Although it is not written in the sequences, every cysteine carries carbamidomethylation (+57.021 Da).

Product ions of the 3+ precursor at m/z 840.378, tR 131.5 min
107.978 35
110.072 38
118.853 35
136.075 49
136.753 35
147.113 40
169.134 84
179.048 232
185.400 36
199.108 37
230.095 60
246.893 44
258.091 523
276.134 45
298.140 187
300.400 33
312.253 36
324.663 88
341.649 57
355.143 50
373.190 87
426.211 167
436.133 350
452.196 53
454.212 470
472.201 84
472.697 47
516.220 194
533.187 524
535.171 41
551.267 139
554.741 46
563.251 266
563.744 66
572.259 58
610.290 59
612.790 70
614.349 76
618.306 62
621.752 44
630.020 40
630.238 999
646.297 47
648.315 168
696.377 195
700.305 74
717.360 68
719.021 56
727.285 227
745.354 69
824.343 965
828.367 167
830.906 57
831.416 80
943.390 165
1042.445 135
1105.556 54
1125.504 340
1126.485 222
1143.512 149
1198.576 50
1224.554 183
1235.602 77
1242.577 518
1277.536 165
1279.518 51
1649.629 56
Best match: HYTNPSQDVTVPCPVPPPPPCC
Probability correct: 99%
Modifications: only the fixed ones; Elemental formula: C109H163N29O34S3; Calculated mass: 2518.1079 Da; Matched intensity: 79%; Observed mass: 2518.112 Da
Matched peaks: y5 = 630.238; y7 = 824.343; y4 = 533.187; internal PC = 258.091; b11 = 1242.577; internal VPCP = 454.212; y3 = 436.133; b10-18 = 1125.504; b10-18^2+ = 563.251; y1 = 179.048; y6 = 727.285; b10-17 = 1126.485; b4 = 516.220; b5-18^2+ = 298.140; b11-18 = 1224.554; internal PCPVPP = 648.315; b7 = 828.367; b8 = 943.390; y11 = 1277.536; b10 = 1143.512; internal PCPVP = 551.267; b9 = 1042.445; b8^2+ = 472.201; b6 = 700.305; b11-18^2+ = 612.790; b10-17^2+ = 563.744; internal PC-28 = 230.095; b10^2+ = 572.259; b6-18^2+ = 341.649; internal PPPC = 452.196; internal PCP = 355.143; Imm-Y = 136.075; Imm-H = 110.072

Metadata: Sampled organism(s): Homo sapiens. Sample details: material: colorectal tissue, microdissected cells (FFPE); clinical group: normal mucosa. Fragmentation used: HCD.